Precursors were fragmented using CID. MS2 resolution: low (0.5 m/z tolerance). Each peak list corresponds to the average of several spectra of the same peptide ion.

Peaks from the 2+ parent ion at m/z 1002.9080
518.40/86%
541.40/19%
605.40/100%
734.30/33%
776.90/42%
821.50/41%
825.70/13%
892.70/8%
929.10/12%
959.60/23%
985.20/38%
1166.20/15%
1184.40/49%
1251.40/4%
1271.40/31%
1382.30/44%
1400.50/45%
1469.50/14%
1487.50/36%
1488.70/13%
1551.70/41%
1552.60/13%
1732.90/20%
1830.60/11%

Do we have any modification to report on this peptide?
Yes. Modification(s): cyclisation to pyroglutamate on Q1 and oxidation on M17.

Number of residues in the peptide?
19 residues in total.

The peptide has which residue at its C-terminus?
R, arginine.

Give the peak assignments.
518.40 y4 | 605.40 y5 +S | 734.30 y6 +E | 821.50 y7 +S | 892.70 y8 +A | 1251.40 y11 +DED | 1551.70 y15 | 825.70 y16(2+) +V | 1184.40 b12 | 1271.40 b13 +S | 1400.50 b14 +E | 1487.50 b15 +S | 1830.60 b18 +PM[+15.9949]V | 1166.20 b12-18 | 1469.50 b15-18 | 1488.70 b15 M+1 | 1552.60 y15 M+1

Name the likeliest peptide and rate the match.
Q[-17.0265]ENVGAGDDEDASESPM[+15.9949]VR
P(correct): 99%
Also possible: none in contention